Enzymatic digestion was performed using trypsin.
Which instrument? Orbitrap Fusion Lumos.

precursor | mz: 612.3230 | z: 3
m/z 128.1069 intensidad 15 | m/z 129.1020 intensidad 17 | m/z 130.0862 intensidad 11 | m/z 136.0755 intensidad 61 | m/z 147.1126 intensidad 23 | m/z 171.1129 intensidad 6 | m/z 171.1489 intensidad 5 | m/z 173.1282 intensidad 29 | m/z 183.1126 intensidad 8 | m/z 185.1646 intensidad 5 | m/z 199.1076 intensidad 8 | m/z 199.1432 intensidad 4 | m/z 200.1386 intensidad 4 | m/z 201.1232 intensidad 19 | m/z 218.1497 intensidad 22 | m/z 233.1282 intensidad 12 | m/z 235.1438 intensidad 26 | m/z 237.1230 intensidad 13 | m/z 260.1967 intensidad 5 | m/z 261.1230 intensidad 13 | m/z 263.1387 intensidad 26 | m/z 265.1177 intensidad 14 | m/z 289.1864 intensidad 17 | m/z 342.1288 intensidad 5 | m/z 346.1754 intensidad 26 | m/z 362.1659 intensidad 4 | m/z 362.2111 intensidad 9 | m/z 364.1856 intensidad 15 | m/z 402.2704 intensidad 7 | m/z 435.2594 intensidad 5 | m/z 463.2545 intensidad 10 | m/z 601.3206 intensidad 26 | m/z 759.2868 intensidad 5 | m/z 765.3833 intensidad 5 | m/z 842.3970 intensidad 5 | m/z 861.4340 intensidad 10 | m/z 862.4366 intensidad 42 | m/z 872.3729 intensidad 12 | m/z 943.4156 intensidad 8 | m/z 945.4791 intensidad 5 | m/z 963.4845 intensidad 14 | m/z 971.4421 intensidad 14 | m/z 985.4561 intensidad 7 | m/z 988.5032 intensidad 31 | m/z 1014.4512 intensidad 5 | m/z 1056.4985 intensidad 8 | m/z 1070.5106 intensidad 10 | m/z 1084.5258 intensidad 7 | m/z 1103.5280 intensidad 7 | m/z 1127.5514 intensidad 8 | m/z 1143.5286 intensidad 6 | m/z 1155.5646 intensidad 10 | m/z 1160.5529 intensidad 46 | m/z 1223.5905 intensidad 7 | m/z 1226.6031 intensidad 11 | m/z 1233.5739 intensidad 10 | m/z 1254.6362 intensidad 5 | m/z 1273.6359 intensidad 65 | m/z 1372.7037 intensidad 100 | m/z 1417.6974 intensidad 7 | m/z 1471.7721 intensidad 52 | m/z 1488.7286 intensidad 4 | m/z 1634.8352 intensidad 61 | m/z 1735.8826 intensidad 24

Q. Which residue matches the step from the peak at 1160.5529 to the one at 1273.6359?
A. A residue mass of 113.0841, that of leucine or isoleucine (L/I), matches the observed gap of 113.0830.

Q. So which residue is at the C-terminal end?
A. Lysine, written K.

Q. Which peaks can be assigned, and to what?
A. 1372.7037 y13+ | 1273.6359 y12+ | 136.0755 imm Y | 1634.8352 y15+ | 1471.7721 y14+ | 1160.5529 y11+ | 988.5032 y9+ | 173.1282 a2+ | 263.1387 int. YV | 346.1754 b3-H2O+ | 235.1438 int. YV-CO | 1735.8826 y16+ | 147.1126 y1+ | 218.1497 y2+ | 201.1232 b2+ | 289.1864 y3+ | 129.1020 y1-H2O+ | 364.1856 b3+ | 265.1177 int. TY | 237.1230 int. TY-CO | 130.0862 y1-NH3+ | 463.2545 b4+ | 183.1126 b2-H2O+ | 402.2704 y4+ | 1103.5280 y10+ | 171.1129 int. IG | 1143.5286 y11-NH3+ | 765.3833 b14-NH3++ | 171.1489 int. VV-CO | 435.2594 a4+ | 199.1432 int. VV | 200.1386 y2-H2O+

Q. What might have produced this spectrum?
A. VTYVVIGDGRDEEIAAK - 0.99

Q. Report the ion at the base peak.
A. The ion y13+ gives the peak at m/z 1372.7037; it corresponds to the last 13 residues (VIGDGRDEEIAAK), charge 1+.

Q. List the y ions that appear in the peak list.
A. y1, y2, y3, y4, y9, y10, y11, y12, y13, y14, y15 and y16.

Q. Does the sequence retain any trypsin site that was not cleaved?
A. 1, on the C-terminal side of R10.